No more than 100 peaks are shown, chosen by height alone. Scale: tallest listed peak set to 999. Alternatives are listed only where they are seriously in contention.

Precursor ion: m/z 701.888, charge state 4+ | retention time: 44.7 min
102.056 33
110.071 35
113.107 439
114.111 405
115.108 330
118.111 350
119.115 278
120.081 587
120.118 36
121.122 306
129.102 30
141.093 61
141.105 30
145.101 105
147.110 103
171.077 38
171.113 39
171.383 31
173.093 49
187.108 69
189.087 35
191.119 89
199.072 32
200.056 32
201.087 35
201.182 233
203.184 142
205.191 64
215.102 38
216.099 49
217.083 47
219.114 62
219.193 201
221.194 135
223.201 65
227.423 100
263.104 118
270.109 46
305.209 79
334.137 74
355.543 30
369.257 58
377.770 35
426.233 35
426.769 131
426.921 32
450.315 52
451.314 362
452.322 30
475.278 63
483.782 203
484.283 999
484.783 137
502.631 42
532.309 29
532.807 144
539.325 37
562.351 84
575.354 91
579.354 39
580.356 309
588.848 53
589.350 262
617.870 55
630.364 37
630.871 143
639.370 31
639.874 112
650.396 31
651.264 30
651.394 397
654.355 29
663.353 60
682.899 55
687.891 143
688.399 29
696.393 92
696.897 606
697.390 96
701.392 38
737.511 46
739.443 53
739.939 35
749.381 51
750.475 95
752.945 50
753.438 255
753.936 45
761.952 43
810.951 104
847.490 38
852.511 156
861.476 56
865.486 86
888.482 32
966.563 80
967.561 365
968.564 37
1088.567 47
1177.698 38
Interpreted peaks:
mz,ion
102.056,immonium E
113.107,reporter ion
114.111,reporter ion
115.108,reporter ion
118.111,reporter ion
119.115,reporter ion
120.118,reporter ion
121.122,reporter ion
171.113,int. VA
173.093,int. TA
187.108,int. DV-CO
189.087,int. N(deam)T-CO
201.087,int. AE
215.102,int. DV
216.099,int. TN
217.083,int. N(deam)T
219.114,int. AF
305.209,tag ion
334.137,int. AFD
369.257,b1++
426.233,int. PLTN
426.769,b2++
451.314,y1+
475.278,b3-H2O++
484.283,b3++
484.783,b3++ iso1
532.807,b4++
562.351,y2-H2O+
580.356,y2+
589.350,b5++
630.871,b6-H2O++
639.874,b6++
651.394,y3+
687.891,b7-H2O++
688.399,b7-H2O++ iso1
696.897,b7++
737.511,b1+
750.475,y4+
753.438,b8++
753.936,b8++ iso1
810.951,b9++
847.490,y5-H2O+
861.476,b10++
865.486,y5+
888.482,b11-NH3++
967.561,b3+
968.564,b3+ iso1
1177.698,b5+
Possible peptides: {"(itraq8)-K(itraq8)DDPLTNLN(deam)TAFDVAEK(itraq8)": "very strong"}
Modifications: an iTRAQ 8-plex tag on the N-terminus, an iTRAQ 8-plex tag on K1, deamidation on N9 and an iTRAQ 8-plex tag on K17; Matched intensity: 66%; Cleavages seen: 15 of 16; Stretches of unproven order: A11-F12

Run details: In terms of species, the sample is from Capra hircus. The sample: strain: Anhui white goat; material: ovary; itraq mix: prepubertal and pubertal ovaries. Proteolysis was carried out with trypsin. The measurements were made on Q Exactive HF.